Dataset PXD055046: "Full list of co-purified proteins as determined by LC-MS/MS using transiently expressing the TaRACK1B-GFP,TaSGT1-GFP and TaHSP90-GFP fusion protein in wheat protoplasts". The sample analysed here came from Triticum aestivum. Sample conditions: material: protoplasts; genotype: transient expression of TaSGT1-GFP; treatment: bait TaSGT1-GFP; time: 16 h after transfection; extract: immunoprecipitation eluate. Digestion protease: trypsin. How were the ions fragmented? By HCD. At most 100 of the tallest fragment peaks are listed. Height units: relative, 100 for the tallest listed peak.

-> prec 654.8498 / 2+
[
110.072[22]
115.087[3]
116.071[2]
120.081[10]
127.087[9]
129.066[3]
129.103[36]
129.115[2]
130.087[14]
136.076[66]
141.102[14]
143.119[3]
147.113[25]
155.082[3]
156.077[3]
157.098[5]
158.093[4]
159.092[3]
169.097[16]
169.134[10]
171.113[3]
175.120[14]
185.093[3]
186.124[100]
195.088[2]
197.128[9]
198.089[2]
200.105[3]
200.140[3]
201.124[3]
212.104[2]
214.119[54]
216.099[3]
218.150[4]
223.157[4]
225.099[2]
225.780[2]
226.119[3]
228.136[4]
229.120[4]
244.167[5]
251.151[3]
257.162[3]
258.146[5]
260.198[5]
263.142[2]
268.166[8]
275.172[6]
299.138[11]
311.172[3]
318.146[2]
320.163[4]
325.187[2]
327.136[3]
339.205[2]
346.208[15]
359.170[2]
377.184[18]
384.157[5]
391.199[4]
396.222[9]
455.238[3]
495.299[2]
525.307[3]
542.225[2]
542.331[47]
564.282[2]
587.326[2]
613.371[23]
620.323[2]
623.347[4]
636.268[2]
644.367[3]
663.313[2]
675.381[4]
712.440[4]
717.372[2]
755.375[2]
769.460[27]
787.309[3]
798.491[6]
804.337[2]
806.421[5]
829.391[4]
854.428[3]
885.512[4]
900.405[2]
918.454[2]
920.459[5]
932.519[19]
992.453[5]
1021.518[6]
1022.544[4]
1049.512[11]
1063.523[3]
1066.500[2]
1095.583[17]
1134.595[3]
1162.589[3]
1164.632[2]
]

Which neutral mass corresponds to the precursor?
1307.685 Da [(m/z − 1.00728) × 2].

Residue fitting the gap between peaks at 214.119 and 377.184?
The difference is 163.065, which corresponds to tyrosine (Y), residue mass 163.063.

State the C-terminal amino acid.
Lysine, symbol K.

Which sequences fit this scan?
NVYYGVAPVAQK
Match probability: 0.99
Could also be: none in contention

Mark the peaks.
a2 186.124, Imm-Y 136.076, b2 214.119, y5 542.331, y1-H2O 129.103, y8 769.460, y1 147.113, y6 613.371, y9 932.519, b3 377.184, y10 1095.583, int. AP 169.097, y3 346.208, y1-NH3 130.087, int. AP-CO 141.102, int. YY-CO 299.138, int. PV-CO 169.134, int. PV 197.128, int. VAP 268.166, y2 275.172, y2-NH3 258.146, int. GV 157.098, int. YYG 384.157, y7 712.440, int. YGVA 391.199, int. YGV 320.163, int. GVA 228.136, int. VA-CO 143.119, b11 1162.589, int. YY 327.136, y2-H2O 257.162, int. AQ 200.105, a11 1134.595, int. VA 171.113, y5-NH3 525.307, b3-H2O 359.170, int. APVA 339.205, int. GVAP 325.187

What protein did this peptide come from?
Xylanase inhibitor protein 1 (XIPI, Q8L5C6), residues 265 to 276 (not unique: other genes encoding it, 1).

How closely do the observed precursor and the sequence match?
The theoretical m/z is 654.8510, which gives an error of -1.8 ppm.

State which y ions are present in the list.
y1, y2, y3, y5, y6, y7, y8, y9 and y10.